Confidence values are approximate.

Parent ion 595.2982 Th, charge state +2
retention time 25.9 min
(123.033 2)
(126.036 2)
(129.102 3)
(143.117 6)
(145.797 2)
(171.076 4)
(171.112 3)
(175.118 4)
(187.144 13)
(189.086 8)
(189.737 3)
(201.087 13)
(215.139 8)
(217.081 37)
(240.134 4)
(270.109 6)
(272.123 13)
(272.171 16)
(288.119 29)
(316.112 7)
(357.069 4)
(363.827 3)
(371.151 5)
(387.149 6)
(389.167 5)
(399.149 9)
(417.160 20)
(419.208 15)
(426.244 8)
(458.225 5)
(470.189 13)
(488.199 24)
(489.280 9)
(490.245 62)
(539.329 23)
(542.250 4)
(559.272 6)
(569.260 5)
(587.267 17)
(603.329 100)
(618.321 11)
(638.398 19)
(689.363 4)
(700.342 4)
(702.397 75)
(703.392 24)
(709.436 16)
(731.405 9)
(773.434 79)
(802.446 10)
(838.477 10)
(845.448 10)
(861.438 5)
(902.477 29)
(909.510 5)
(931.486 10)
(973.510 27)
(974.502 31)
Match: TDAEAVLAM[+15.9949]PR
Confidence in the match: 0.99
Modifications: oxidation on M9
Error: +0.8 ppm
Species: Ferrimicrobium acidiphilum
Order taken from the database: T1-D2
Fragment matches:
(123.033 2) <n/a>
(126.036 2) <n/a>
(129.102 3) <n/a>
(143.117 6) <internal-AV-CO>
(145.797 2) <n/a>
(171.076 4) <n/a>
(171.112 3) <internal-AV>
(175.118 4) <y(1)>
(187.144 13) <n/a>
(189.086 8) <a(2)>
(189.737 3) <n/a>
(201.087 13) <internal-AE>
(215.139 8) <n/a>
(217.081 37) <b(2)>
(240.134 4) <n/a>
(270.109 6) <b(3)-H2O>
(272.123 13) <internal-AEA>
(272.171 16) <y(2)>
(288.119 29) <b(3)>
(316.112 7) <internal-DAE>
(357.069 4) <n/a>
(363.827 3) <n/a>
(371.151 5) <n/a>
(387.149 6) <internal-DAEA>
(389.167 5) <a(4)>
(399.149 9) <b(4)-H2O>
(417.160 20) <b(4)>
(419.208 15) <y(3)>
(426.244 8) <y(4)-CH4SO>
(458.225 5) <n/a>
(470.189 13) <b(5)-H2O>
(488.199 24) <b(5)>
(489.280 9) <n/a>
(490.245 62) <y(4)>
(539.329 23) <y(5)-CH4SO>
(542.250 4) <n/a>
(559.272 6) <a(6)>
(569.260 5) <b(6)-H2O>
(587.267 17) <b(6)>
(603.329 100) <y(5)>
(618.321 11) <n/a>
(638.398 19) <y(6)-CH4SO>
(689.363 4) <n/a>
(700.342 4) <n/a>
(702.397 75) <y(6)>
(703.392 24) <n/a>
(709.436 16) <y(7)-CH4SO>
(731.405 9) <n/a>
(773.434 79) <y(7)>
(802.446 10) <n/a>
(838.477 10) <y(8)-CH4SO>
(845.448 10) <n/a>
(861.438 5) <n/a>
(902.477 29) <y(8)>
(909.510 5) <y(9)-CH4SO>
(931.486 10) <n/a>
(973.510 27) <y(9)>
(974.502 31) <n/a>

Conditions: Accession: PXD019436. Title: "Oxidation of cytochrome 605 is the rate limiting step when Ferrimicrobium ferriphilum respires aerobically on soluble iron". The sample comes from Ferrimicrobium acidiphilum DSM 19497. Proteins were digested with trypsin. Instrument and fragmentation method: Orbitrap Fusion, HCD.